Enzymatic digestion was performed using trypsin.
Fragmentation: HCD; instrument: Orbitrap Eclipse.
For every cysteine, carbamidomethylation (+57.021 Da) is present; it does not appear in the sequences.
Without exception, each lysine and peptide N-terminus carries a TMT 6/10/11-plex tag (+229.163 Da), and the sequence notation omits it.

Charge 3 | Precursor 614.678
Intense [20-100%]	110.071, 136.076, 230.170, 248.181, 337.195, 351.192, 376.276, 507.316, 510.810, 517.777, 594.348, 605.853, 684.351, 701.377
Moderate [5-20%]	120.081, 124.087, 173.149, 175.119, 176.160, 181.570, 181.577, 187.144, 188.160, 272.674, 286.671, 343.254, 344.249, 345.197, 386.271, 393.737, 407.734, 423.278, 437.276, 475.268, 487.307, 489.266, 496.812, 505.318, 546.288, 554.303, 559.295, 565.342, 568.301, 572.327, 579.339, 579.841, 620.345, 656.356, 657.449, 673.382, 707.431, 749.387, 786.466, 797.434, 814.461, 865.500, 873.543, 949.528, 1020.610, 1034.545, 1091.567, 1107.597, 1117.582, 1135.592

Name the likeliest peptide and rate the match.
RGEEIYGTISMK - 0.99

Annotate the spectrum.
  376.276 y1
  507.316 y2
  594.348 y3
  707.431 y4
  865.500 y6
  386.271 b1
  286.671 b3^2+
  701.377 b4
  351.192 b4^2+
  814.461 b5
  407.734 b5^2+
  489.266 b6^2+
  1034.545 b7
  517.777 b7^2+
  1135.592 b8
  568.301 b8^2+
  684.351 b4-NH3
  797.434 b5-NH3
  1117.582 b8-H2O
  559.295 b8-H2O^2+
  673.382 a4
  786.466 a5
  1107.597 a8
  136.076 Y immonium
  230.170 cleaved tag

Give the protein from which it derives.
Protein arginine N-methyltransferase 8 (Prmt8, Q6PAK3), residues 350 to 361.

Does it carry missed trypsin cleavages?
1, on the C-terminal side of R1.

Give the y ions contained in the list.
y1, y2, y3, y4 and y6.

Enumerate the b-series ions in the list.
b1, b3, b4, b5, b6, b7 and b8.